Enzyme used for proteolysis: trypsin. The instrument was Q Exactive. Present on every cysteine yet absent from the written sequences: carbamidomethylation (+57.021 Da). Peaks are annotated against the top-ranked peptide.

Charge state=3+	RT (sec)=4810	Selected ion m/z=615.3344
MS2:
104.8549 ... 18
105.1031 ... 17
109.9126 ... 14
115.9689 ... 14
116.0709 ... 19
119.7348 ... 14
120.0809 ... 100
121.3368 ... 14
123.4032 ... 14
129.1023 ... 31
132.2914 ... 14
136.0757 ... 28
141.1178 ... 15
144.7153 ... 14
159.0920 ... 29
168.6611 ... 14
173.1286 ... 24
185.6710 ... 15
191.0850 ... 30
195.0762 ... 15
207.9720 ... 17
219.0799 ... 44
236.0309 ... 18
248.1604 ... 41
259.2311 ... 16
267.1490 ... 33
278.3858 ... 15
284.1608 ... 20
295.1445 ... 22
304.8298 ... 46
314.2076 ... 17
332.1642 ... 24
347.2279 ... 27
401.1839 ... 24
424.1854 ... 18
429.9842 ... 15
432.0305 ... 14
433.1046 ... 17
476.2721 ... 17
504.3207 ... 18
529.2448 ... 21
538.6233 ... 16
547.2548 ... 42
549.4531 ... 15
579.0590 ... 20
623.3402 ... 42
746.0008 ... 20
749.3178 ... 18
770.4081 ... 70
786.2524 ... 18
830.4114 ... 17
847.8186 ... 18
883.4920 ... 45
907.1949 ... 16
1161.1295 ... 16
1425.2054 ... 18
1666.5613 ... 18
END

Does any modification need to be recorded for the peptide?
Yes; oxidation on M1.

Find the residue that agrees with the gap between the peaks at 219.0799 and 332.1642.
gap=113.0843; residue=leucine or isoleucine (L/I); residue mass=113.0841

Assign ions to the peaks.
248.1604 = y(2); 347.2279 = y(3); 476.2721 = y(4); 623.3402 = y(5); 770.4081 = y(6); 883.4920 = y(7); 219.0799 = b(2); 332.1642 = b(3); 547.2548 = b(5); 129.1023 = y(1)-H2O; 116.0709 = y(2)-NH3++; 401.1839 = b(4)-H2O; 529.2448 = b(5)-H2O; 830.4114 = b(8)-H2O; 191.0850 = a(2); 267.1490 = FF-CO internal; 295.1445 = FF internal; 314.2076 = SLL internal; 424.1854 = FFE internal; 120.0809 = F immonium

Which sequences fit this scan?
M(+15.99)ALSQITSLLFFEVTK
How sure: confident, 99%

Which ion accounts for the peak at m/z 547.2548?
The ion b(5) gives the peak at m/z 547.2548; it corresponds to the first 5 residues (MALSQ), charge 1+.

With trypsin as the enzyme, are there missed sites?
No, none.

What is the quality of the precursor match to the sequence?
From the calculated m/z, 615.3340, an error of +0.7 ppm follows.

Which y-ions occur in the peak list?
y2, y3, y4, y5, y6 and y7.